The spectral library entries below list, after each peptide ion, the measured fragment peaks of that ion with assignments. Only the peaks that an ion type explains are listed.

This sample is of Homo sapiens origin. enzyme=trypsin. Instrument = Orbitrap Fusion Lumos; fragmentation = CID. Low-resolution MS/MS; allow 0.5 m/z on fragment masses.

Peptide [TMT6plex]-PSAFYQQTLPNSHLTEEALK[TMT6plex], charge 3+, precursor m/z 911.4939
{734.5, 999} <y11(2+)>
{1265.8, 839} <b9>
{1468.0, 674} <y11>
{919.7, 613} <y6>
{1032.6, 506} <y7>
{1247.7, 337} <b9-H2O>
{1179.3, 332} <b19(2+)>
{923.5, 300} <b6>
{818.6, 297} <y5>
{1152.7, 297} <b8>
{851.1, 287} <b13(2+)>
{1122.8, 280} <b18(2+)>
{689.5, 276} <y4>
{560.5, 270} <y3>
{489.4, 265} <y2>
{1087.1, 256} <b17(2+)>
{1169.8, 252} <y8>
{632.4, 249} <b4>
{376.3, 244} <y1>
{795.5, 200} <b5>
{958.0, 172} <b15(2+)>
{1022.7, 170} <b16(2+)>
{1266.8, 167} <b9 13C>
{1134.7, 155} <b8-H2O>
{896.6, 137} <y14-H2O(2+)>
{1256.8, 123} <y9>
{1468.8, 122} <y11 13C>
{1563.9, 108} <b12>
{585.5, 107} <y8(2+)>
{485.4, 93} <b3>
{773.6, 93} <b12-H2O(2+)>
{791.1, 92} <y12(2+)>
{1170.7, 91} <y8 13C>
{1476.9, 90} <b11>
Estimated confidence: 0.99

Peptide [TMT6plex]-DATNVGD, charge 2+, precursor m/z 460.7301
{730.5, 999} <b5>
{631.5, 520} <b4>
{191.3, 313} <y2>
{452.0, 214} <precursor-H2O(2+)>
{290.3, 99} <y3>
{787.5, 80} <b6>
{517.4, 58} <b3>
{173.3, 24} <y2-H2O>
{770.5, 23} <b6-NH3>
{134.3, 23} <y1>
{404.3, 22} <y4>
{416.4, 14} <b2>
Estimated confidence: 0.99

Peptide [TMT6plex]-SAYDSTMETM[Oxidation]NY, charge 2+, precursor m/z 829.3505
{1114.6, 999} <b8>
{985.6, 720} <b7>
{820.5, 507} <precursor-H2O(2+)>
{1362.7, 457} <b10>
{1215.6, 428} <b9>
{544.3, 366} <y4>
{854.5, 331} <b6>
{804.4, 179} <y6>
{666.4, 149} <b4>
{443.3, 140} <y3>
{551.4, 111} <b3>
{753.6, 109} <b5>
{655.3, 99} <y5-H2O>
{296.2, 83} <y2>
{1107.5, 81} <y9>
{527.3, 76} <y4-NH3>
{787.4, 72} <y6-NH3>
{992.4, 64} <y8>
{1197.5, 64} <b9-H2O>
{905.4, 57} <y7>
{1096.5, 47} <b8-H2O>
{1344.7, 47} <b10-H2O>
{638.3, 46} <a4>
{388.3, 46} <b2>
{805.5, 40} <y6 13C>
{426.2, 37} <y3-NH3>
{975.5, 36} <y8-NH3>
Estimated confidence: 0.99

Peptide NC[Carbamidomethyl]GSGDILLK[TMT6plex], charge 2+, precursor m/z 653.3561
{489.4, 999} <y2>
{376.3, 988} <y1>
{602.5, 957} <y3>
{1031.8, 521} <y8>
{644.5, 496} <precursor-H2O(2+)>
{715.6, 331} <y4>
{930.5, 329} <b9>
{887.6, 305} <y6>
{817.4, 304} <b8>
{704.4, 276} <b7>
{596.4, 263} <y9(2+)>
{800.3, 218} <b8-NH3>
{591.2, 179} <b6>
{275.1, 178} <b2>
{913.5, 176} <b9-NH3>
{687.4, 163} <b7-NH3>
{686.4, 142} <b7-H2O>
{974.6, 134} <y7>
{912.5, 118} <b9-H2O>
{419.3, 115} <b4>
{603.5, 115} <y3 13C>
{830.6, 108} <y5>
{799.4, 95} <b8-H2O>
{377.2, 60} <y1 13C>
{574.2, 59} <b6-NH3>
{813.6, 57} <y5-NH3>
{716.7, 49} <y4 13C>
Estimated confidence: 0.99

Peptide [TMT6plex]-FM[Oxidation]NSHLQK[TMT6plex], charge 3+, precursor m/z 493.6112
{431.7, 999} <b5(2+)>
{504.4, 804} <y2>
{487.7, 692} <precursor-H2O(3+)>
{617.5, 652} <y3>
{376.3, 349} <y1>
{422.8, 273} <b5-H2O(2+)>
{725.5, 217} <b4>
{377.7, 179} <y4(2+)>
{862.4, 130} <b5>
Estimated confidence: 0.99